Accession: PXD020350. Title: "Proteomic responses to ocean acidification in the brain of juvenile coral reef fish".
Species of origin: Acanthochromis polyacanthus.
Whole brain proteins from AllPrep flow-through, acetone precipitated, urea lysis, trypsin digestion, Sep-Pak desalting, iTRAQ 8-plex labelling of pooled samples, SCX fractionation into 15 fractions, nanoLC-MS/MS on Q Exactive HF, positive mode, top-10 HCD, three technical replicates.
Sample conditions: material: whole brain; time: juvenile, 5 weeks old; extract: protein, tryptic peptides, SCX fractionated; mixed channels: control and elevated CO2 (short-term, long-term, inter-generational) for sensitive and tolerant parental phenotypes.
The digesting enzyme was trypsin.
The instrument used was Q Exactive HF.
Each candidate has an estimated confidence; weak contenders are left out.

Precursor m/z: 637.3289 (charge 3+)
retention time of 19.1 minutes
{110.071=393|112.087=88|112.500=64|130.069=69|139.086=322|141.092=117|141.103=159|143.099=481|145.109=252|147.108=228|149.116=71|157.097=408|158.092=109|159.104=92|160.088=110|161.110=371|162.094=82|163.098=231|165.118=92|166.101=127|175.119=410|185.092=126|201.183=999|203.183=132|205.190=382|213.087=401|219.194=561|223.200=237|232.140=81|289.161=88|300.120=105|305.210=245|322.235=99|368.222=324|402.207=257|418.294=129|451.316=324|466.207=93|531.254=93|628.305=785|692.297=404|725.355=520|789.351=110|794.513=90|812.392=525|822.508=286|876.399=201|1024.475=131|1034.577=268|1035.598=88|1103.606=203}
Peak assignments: 175.12 = y1+ +R | 232.14 = y2+ +G | 466.21 = y4+ +SM[Oxidation] | 692.30 = y6+ +PE | 789.35 = y7+ +P | 876.40 = y8+ +S | 822.51 = b4+ | 1034.58 = b6+ +PD | 158.09 = y1-NH3+ | 402.21 = y4-CH4SO+ | 531.25 = y5-CH4SO+ | 628.31 = y6-CH4SO+ | 725.36 = y7-CH4SO+ | 812.39 = y8-CH4SO+ | 1103.61 = b7-H2O+ | 794.51 = a4+ | 112.09 = immonium R-NH3 | 305.21 = cleaved tag
First choice: [iTRAQ8plex]-RFTLPDSPPESM[Oxidation]GR [99%]
PTMs: an iTRAQ 8-plex tag on the N-terminus and oxidation on M12; Chemical formula: C75[13C]7H132N23[15N]O26S; Error: -1.1 ppm; Explained intensity: 38%; Backbone bonds with an ion: 7 of 13; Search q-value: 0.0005; Order taken from the database: R1-L4, P5-D6, P9-E10, S11-M12